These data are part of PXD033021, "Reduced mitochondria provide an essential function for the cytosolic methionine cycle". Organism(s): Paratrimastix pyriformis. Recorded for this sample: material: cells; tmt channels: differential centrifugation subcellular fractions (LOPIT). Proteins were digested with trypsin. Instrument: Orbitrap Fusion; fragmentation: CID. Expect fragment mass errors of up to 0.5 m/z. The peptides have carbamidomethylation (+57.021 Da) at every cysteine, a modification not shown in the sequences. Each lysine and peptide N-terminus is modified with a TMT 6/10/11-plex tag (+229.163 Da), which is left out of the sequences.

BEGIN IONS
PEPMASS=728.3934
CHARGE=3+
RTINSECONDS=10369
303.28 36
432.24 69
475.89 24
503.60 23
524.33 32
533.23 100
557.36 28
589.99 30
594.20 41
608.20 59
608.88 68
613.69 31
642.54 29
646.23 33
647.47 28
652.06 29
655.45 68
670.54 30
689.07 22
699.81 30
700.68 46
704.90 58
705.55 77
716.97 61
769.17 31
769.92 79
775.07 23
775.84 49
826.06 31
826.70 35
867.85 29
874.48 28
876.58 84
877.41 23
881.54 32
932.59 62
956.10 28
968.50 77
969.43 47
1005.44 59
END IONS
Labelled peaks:
ion	m/z
y2 +QR	303.28
y3 +E	432.24
y4 +T	533.23
y5 +L	646.23
y7 +VE	874.48
y8 +M	1005.44
y8++	503.60
y10++ +PI	608.20
y11++ +S	652.06
b5	881.54
b6 +S	968.50
b8++ +PI	589.99
b9++ +M	655.45
b10++ +V	704.90
b12++ +EL	826.06
b13++ +T	876.58
b6 M+1	969.43
Proposed sequence: FIYDLSPIMVELTEQR
How sure: 99%
Lower-ranked matches: none found
Chemical formula: C97[13C]4H160N21[15N]O29S; Cleavages seen: 9 of 15; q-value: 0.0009; Protein match: Endoplasmic reticulum-Golgi intermediate compartment protein 3 (PAPYR_286, A0ABQ8UZP4); Observed mass: 2182.158 Da; Specificity: one end was not made by the enzyme; Order taken from the database: F1-L5, P7-I8, Q15-R16